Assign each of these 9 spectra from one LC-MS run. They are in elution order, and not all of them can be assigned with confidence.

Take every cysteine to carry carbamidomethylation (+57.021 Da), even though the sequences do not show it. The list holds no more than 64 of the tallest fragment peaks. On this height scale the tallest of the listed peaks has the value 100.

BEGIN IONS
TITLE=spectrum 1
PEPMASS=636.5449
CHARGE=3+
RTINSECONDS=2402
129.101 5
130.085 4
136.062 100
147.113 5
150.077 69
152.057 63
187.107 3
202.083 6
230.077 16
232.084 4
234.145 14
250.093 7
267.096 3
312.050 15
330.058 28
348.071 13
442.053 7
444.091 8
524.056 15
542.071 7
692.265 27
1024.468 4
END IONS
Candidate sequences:
- NDVDDEEVHGS(+79.97)S(+79.97)DDSK | 0.55
Precursor neutral mass: 1906.613 Da
Assignments: 129.101 [y1-H2O]; 130.085 [y1-NH3]; 147.113 [y1]; 202.083 [a2]; 230.077 [b2]; 234.145 [y2]

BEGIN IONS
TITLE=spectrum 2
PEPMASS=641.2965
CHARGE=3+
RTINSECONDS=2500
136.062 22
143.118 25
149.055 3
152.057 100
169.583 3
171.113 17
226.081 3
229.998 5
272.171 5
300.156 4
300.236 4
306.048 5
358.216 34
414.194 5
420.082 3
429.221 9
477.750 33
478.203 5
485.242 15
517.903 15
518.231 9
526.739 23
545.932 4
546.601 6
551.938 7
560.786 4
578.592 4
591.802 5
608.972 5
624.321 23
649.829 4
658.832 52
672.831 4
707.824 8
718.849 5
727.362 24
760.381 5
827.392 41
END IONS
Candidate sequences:
- AVEAHS(+79.97)GASTTDSSLRPR | 0.85
Mods: phosphorylation on S6; Elemental formula: C74H125N26O32P; Intensity explained: 42%; Precursor neutral mass: 1920.868 Da; Residues whose order the peaks leave open: A1-V2, A4-H5, G7-D12, S13-R16, P17-R18
Assignments: 143.118 [a2]; 171.113 [b2]; 272.171 [y2]; 300.156 [b3]; 358.216 [y6^2]; 624.321 [y12^2]; 658.832 [y13-H3PO4^2]; 707.824 [y13^2]; 727.362 [y14-H3PO4^2]; 827.392 [y16-H3PO4^2]

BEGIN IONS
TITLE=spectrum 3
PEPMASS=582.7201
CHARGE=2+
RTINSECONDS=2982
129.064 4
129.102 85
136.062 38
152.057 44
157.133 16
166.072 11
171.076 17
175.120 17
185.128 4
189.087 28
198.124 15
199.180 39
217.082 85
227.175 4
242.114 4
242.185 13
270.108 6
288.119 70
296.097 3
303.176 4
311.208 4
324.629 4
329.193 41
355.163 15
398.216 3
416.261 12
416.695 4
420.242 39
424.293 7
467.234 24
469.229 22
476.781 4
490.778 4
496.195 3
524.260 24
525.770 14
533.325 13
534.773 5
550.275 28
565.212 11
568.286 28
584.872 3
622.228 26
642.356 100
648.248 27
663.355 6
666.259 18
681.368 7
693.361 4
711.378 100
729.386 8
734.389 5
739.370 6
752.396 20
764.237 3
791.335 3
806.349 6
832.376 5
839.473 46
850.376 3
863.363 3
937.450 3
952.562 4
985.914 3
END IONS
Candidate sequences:
- TDALTS(+79.97)S(+79.97)PGR | 0.75
- TDALT(+79.97)SS(+79.97)PGR | 0.25
Precursor neutral mass: 1163.426 Da
Assignments for the leading candidate: 175.120 [y1]; 189.087 [a2]; 217.082 [b2]; 270.108 [b3-H2O]; 288.119 [b3]; 329.193 [y3]; 398.216 [y4-H3PO4]; 496.195 [y4]; 565.212 [y5-H3PO4]; 666.259 [y6-H3PO4]; 764.237 [y6]; 850.376 [y8-H3PO4]

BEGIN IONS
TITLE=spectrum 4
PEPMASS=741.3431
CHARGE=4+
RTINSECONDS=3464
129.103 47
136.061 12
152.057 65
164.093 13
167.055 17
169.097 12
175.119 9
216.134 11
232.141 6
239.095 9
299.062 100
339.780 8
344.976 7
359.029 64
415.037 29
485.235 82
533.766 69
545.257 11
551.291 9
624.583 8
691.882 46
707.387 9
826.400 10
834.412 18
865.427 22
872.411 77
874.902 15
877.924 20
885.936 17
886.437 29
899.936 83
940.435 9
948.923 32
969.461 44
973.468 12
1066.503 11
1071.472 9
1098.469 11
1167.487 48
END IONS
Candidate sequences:
- S(+79.97)PRPQQDPARPQEPTMPPPETPSEGR | 0.60
Precursor neutral mass: 2961.343 Da
Assignments: 169.097 [int. PA]; 175.119 [y1]; 232.141 [y2]; 485.235 [y9^2]; 533.766 [y10^2]; 834.412 [b15-H3PO4^2]; 872.411 [y8]; 874.902 [b15-NH3^2]; 899.936 [b16-H3PO4^2]; 948.923 [b16^2]; 969.461 [y9]; 1066.503 [y10]

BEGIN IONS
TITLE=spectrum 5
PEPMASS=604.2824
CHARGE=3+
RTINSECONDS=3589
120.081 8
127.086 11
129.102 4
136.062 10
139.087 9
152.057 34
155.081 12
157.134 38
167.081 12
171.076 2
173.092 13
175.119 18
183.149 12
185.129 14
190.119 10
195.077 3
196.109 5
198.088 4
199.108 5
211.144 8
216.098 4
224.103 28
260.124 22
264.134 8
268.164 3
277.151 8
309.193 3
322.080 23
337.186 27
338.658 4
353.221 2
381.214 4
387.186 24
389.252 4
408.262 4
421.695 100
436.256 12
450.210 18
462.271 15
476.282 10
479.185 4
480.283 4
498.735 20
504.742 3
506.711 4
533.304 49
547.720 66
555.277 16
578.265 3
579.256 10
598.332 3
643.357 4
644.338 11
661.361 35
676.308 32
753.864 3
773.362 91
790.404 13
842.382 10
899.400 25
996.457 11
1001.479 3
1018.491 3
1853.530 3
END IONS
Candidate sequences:
- TS(+79.97)PLVSQNNEQGSTLR | 0.85
- T(+79.97)SPLVSQNNEQGSTLR | 0.15
Mods: phosphorylation on S2; Elemental formula: C70H120N23O31P; Intensity explained: 17%; Precursor neutral mass: 1809.825 Da; Residues whose order the peaks leave open: T1-L4, S6-Q7, T14-L15
Assignments for the leading candidate: 171.076 [b2-H3PO4]; 175.119 [y1]; 381.214 [b4-H3PO4]; 389.252 [y3]; 476.282 [y4]; 479.185 [b4]; 480.283 [b5-H3PO4]; 533.304 [y5]; 578.265 [b5]; 643.357 [y6-H2O]; 644.338 [y6-NH3]; 661.361 [y6]; 790.404 [y7]; 1001.479 [y9-NH3]; 1018.491 [y9]

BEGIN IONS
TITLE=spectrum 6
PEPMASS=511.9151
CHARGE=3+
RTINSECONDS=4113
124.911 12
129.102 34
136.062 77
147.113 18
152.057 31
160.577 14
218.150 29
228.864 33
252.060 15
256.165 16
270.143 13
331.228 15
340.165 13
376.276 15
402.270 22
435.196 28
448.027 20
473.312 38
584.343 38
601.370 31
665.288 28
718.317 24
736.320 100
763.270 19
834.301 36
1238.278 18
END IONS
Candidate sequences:
- S(+79.97)DIHTEAVQAALAK | 0.85
- SDIHT(+79.97)EAVQAALAK | 0.15
Mods: phosphorylation on S1; Elemental formula: C62H105N18O25P; Intensity explained: 61%; Precursor neutral mass: 1532.723 Da; Residues whose order the peaks leave open: S1-E6
Assignments for the leading candidate: 129.102 [y1-H2O]; 147.113 [y1]; 218.150 [y2]; 256.165 [int. AAL]; 331.228 [y3]; 402.270 [y4]; 435.196 [b4-H3PO4]; 473.312 [y5]; 584.343 [y6-NH3]; 601.370 [y6]; 665.288 [b6-H3PO4]; 736.320 [b7-H3PO4]; 763.270 [b6]; 834.301 [b7]

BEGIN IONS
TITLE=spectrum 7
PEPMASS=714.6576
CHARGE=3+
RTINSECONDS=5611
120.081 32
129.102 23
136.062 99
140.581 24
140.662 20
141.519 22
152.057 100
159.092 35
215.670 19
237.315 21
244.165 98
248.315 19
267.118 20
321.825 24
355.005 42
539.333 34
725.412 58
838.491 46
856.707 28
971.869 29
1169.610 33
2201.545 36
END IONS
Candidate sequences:
- RPTLAWLEDSSSCS(+79.97)DIPK | 0.35
- RPTLAWLEDSSS(+79.97)CSDIPK | 0.30
- RPTLAWLEDSS(+79.97)SCSDIPK | 0.15
- RPTLAWLEDS(+79.97)SSCSDIPK | 0.10
Precursor neutral mass: 2140.951 Da
Assignments for the leading candidate: 129.102 [y1-H2O]; 159.092 [imm. W]; 244.165 [y2]; 539.333 [b5]; 725.412 [b6]; 838.491 [b7]; 1169.610 [b10]

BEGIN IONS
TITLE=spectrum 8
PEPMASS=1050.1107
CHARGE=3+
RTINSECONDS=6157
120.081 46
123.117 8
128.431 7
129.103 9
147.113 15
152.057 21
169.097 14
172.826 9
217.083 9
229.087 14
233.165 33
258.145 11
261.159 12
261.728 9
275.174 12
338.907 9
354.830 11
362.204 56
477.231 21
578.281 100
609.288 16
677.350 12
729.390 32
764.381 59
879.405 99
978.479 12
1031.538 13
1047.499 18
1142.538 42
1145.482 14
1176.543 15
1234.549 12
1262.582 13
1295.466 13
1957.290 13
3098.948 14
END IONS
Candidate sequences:
- LFS(+79.97)GTQISTIAESEDSQES(+79.97)VDSVTDSQK | 0.35
- LFSGT(+79.97)QISTIAESEDSQES(+79.97)VDSVTDSQK | 0.25
- LFSGTQISTIAES(+79.97)EDSQES(+79.97)VDSVTDSQK | 0.10
- LFSGTQISTIAESEDS(+79.97)QES(+79.97)VDSVTDSQK | 0.10
Precursor neutral mass: 3147.310 Da
Assignments for the leading candidate: 120.081 [imm. F]; 129.103 [y1-H2O]; 147.113 [y1]; 217.083 [int. ES]; 233.165 [a2]; 258.145 [y2-NH3]; 261.159 [b2]; 275.174 [y2]; 362.204 [y3]; 477.231 [y4]; 578.281 [y5]; 677.350 [y6]; 729.390 [b7-H3PO4]; 764.381 [y7]; 879.405 [y8]; 978.479 [y9]; 1047.499 [y10-H3PO4]; 1145.482 [y10]; 1176.543 [y11-H3PO4]

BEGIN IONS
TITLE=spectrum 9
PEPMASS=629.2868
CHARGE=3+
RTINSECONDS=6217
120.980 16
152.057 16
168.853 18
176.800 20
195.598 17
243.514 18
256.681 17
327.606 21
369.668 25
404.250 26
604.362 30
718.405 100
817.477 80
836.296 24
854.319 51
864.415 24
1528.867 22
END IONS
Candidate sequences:
- SS(+79.97)PHGS(+79.97)LGSVVNSLSGLK | 0.20
- S(+79.97)S(+79.97)PHGSLGSVVNSLSGLK | 0.20
- SS(+79.97)PHGSLGS(+79.97)VVNSLSGLK | 0.10
- S(+79.97)SPHGS(+79.97)LGSVVNSLSGLK | 0.05
Precursor neutral mass: 1884.839 Da
Assignments for the leading candidate: 404.250 [y4]; 604.362 [y6]; 718.405 [y7]; 817.477 [y8]

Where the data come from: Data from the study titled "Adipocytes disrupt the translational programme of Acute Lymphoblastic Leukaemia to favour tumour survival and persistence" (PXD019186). Sample from Homo sapiens. The study asks how bone marrow adipocytes change the signalling of acute lymphoblastic leukaemia cells. Nalm-6 cells were co-cultured with 3T3-L1 adipocytes or pre-adipocytes for 24 or 72 h, then profiled by label-free phosphoproteomics. There were two biological replicates per condition, each injected twice. The sample: strain: Nalm-6; material: leukaemia cells isolated from co-culture; health: acute lymphoblastic leukaemia; medium: RPMI 1640 with 10% FBS; extract: phosphopeptides (TiO2 enrichment). Digestion: trypsin. The instrument was Q Exactive.